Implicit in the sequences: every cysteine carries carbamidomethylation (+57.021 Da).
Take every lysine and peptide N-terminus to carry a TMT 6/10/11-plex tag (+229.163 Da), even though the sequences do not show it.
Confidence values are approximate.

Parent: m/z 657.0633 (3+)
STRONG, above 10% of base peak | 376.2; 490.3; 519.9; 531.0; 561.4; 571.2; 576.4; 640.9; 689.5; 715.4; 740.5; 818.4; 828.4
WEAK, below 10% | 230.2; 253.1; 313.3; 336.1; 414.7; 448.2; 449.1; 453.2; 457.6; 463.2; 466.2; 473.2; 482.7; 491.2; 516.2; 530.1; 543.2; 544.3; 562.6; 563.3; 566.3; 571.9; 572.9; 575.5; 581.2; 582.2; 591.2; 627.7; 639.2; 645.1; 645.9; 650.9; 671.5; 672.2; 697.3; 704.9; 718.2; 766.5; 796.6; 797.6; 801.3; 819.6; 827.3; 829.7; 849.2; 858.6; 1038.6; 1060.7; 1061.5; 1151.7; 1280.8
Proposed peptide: DLASVLPLLEQANK
P(correct): 99%
Molecular formula: C83[13C]8H155N19[15N]2O26
Monoisotopic mass: 1968.1661 Da
Explained intensity: 67%
From protein: Dynein heavy chain 6 (PAPYR_5075, A0ABQ8UIG7)
Residues: 2928-2941
Protein's organism: Paratrimastix pyriformis
Precursor neutral mass: 1968.168 Da
Residues the ladder does not order: D1-V5, P7-L8
Interpreted peaks: {"y1": 376.2, "y2": 490.3, "y2 iso1": 491.2, "b8^2": 519.9, "y3-NH3": 544.3, "y3": 561.4, "y8^2": 571.2, "b9^2": 576.4, "b10^2": 640.9, "y4-H2O": 671.5, "y4": 689.5, "b11^2": 704.9, "b5": 715.4, "b12^2": 740.5, "b13^2": 797.6, "y5": 818.4, "y5 iso1": 819.6, "b6": 828.4, "b8": 1038.6, "b9": 1151.7, "b10": 1280.8}

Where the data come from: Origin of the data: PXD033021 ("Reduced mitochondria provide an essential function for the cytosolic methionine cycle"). The biological material was derived from Paratrimastix pyriformis. Recorded for this sample: material: cells; tmt channels: differential centrifugation subcellular fractions (LOPIT). The protease used was trypsin. Precursors were fragmented using CID; instrument: Orbitrap Fusion. Low-resolution MS/MS; allow 0.5 m/z on fragment masses.